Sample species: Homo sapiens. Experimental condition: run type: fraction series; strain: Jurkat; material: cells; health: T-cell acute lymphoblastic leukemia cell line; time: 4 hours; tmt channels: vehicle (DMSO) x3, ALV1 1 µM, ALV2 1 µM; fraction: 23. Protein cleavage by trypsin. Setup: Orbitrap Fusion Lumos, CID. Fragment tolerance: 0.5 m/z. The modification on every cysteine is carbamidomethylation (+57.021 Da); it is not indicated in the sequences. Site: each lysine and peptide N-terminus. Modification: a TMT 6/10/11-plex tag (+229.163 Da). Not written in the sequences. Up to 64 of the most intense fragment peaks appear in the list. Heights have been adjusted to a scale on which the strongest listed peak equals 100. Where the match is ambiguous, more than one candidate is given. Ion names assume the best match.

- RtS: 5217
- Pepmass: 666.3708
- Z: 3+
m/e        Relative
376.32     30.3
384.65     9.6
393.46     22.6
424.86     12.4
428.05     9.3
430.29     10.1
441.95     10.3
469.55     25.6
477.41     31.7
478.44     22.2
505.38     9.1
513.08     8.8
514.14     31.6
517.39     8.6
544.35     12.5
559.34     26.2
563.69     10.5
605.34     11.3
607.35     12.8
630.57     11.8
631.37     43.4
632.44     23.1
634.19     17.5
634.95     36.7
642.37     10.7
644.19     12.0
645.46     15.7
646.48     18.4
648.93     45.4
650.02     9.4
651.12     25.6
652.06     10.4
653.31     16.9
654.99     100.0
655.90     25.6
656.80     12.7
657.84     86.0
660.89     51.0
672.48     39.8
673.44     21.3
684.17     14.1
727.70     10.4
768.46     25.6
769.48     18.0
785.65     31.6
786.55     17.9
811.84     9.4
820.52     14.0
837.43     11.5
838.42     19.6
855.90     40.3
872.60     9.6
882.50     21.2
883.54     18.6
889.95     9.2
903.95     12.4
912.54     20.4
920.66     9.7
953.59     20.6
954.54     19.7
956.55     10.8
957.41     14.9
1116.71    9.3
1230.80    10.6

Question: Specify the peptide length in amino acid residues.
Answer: Residues: 17.

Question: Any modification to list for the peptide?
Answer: No modification to report.

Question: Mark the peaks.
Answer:
544.35 → y5
631.37 → y6
768.46 → y7
882.50 → y8
441.95 → y8++
953.59 → y9
477.41 → y9++
513.08 → y10++
376.32 → y11+++
559.34 → b3
672.48 → b4
785.65 → b5
872.60 → b6
684.17 → b11++
727.70 → b12++
855.90 → b15++
514.14 → b8-H2O++
430.29 → y4 or b2
632.44 → y6 isotope
673.44 → b4 isotope
786.55 → b5 isotope

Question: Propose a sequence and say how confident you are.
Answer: SLELISTAANHSNAAIR
Reliability: very strong

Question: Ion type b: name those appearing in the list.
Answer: b3, b4, b5, b6, b11, b12 and b15.